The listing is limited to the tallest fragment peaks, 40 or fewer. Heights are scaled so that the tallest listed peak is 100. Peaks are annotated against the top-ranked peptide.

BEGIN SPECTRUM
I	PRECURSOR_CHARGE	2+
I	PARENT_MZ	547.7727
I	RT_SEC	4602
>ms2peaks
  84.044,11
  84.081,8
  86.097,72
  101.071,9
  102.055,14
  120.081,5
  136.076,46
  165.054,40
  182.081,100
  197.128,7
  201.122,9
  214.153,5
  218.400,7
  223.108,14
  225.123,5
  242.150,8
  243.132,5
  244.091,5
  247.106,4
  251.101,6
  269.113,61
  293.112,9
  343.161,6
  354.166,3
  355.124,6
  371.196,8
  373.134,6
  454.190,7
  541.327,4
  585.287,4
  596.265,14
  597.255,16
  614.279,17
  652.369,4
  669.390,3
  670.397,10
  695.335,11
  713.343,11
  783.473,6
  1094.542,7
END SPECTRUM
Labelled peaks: 182.081: y1 +Y, 269.113: y2 +S, 242.150: b2 +QL, 371.196: b3 +E, 614.279: b5 +QD, 713.343: b6 +V, 251.101: y2-H2O, 225.123: b2-NH3, 354.166: b3-NH3, 596.265: b5-H2O, 597.255: b5-NH3, 695.335: b6-H2O, 101.071: a1, 214.153: a2, 1094.542: prec, 201.122: int(LS), 243.132: int(LE), 244.091: int(QD), 343.161: int(QDV), 355.124: int(EQD-H2O), 373.134: int(EQD), 84.044: Imm-E-H2O, 86.097: Imm-L/I, 102.055: Imm-E, 136.076: Imm-Y
Sequence: QLEQDVLSY
Match confidence: 0.99
Formula: C48H75N11O18; Calculated mass: 1093.5292 Da; Precursor mass error: +1.5 ppm; Intensity explained: 78%; Cleavages seen: 6 of 8; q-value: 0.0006; Source protein: CDK5 regulatory subunit-associated protein 2 (CDK5RAP2, Q96SN8); Organism: Homo sapiens

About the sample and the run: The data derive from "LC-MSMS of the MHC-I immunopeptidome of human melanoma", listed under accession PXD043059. This one is from Homo sapiens. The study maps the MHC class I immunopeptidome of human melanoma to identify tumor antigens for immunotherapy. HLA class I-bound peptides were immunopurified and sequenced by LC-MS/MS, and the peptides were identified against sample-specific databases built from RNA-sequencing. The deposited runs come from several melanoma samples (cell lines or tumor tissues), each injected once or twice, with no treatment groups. Recorded for this sample: extract: MHC class I immunoprecipitated peptides. Digestion protocol: none (no protease). Instrument: orbitrap.